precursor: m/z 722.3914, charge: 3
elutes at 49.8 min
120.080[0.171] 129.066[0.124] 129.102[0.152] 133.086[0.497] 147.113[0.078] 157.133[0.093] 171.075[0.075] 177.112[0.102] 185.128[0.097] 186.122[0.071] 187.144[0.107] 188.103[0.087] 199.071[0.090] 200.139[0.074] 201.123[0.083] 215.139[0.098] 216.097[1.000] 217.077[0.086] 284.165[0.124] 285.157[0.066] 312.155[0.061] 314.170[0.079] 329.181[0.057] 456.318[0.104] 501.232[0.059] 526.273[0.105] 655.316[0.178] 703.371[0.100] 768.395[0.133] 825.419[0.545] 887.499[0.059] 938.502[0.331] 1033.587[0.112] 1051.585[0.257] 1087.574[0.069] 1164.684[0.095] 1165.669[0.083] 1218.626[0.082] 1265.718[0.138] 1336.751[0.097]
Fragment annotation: 147.11 is y1 +K; 526.27 is y4 +NQH; 655.32 is y5 +E; 768.40 is y6 +I; 825.42 is y7 +G; 938.50 is y8 +L; 1051.59 is y9 +L; 1265.72 is y11 +TL; 1336.75 is y12 +A; 216.10 is b2 +TN; 329.18 is b3 +I; 129.10 is y1-H2O; 199.07 is b2-NH3; 312.16 is b3-NH3; 188.10 is a2; 187.14 is int(TL-CO); 201.12 is int(IS); 215.14 is int(TL); 285.16 is int(VNA)
Ranking:
#1 TNISEVNAATLLLGIENQHK (confidence 0.99)
Modifications: none
Chemical formula: C93H157N27O32
Monoisotopic mass: 2164.1488 Da
Precursor error: +1.6 ppm
Share of listed intensity explained: 61%
Cleavages seen: 11 of 19
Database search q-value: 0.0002
Protein match: Abnormal spindle-like microcephaly-associated protein (ASPM, Q8IZT6)
Protein positions: 720-739
Residues whose order the peaks leave open: T1-N2, S4-A8, T10-L11, N17-H19

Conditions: This one is from Homo sapiens. The sample: strain: A549; material: cell lysate immunoprecipitate; genotype: FGFR3 overexpression; extract: anti-FLAG immunoprecipitation. Digested with trypsin. Acquisition details: instrument Orbitrap Exploris 480, fragmentation HCD.